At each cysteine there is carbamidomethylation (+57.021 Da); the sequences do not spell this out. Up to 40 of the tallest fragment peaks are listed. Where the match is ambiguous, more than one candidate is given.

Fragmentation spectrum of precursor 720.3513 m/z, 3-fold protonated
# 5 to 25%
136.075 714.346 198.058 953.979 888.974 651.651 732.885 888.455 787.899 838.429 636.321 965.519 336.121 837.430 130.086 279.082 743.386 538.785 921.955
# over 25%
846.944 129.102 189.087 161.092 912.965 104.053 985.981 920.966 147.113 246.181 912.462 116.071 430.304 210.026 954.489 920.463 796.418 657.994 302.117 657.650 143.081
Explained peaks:
y1: 147.11
y2: 246.18
y4: 430.30
y7: 837.43
y8: 965.52
y13++: 796.42
y14++: 846.94
y15++: 920.46
y16++: 985.98
b2: 189.09
y1-H2O: 129.10
y1-NH3: 130.09
y9-NH3++: 538.79
y13-NH3++: 787.90
y14-NH3++: 838.43
y16-CH4SO++: 953.98
b3-H2O: 302.12
a2: 161.09
precursor-H2O+++: 714.35
internal-MM(ox): 279.08
Imm-M: 104.05
Imm-Y: 136.08
y15++ M+1: 920.97
y16-CH4SO++ M+1: 954.49
First choice: STMM(ox)TQEQIQKEYDALVK (fair, 70%); STM(ox)MTQEQIQKEYDALVK (speculative, 25%)
The site of the modification is ambiguous.
From protein: Unconventional myosin-VI (MYO6, Q9UM54) | Position in protein: 887-904 | Protein's organism: Homo sapiens

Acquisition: The sample comes from Homo sapiens. Proteins were subjected to digestion with trypsin. The peptide ions were fragmented by HCD.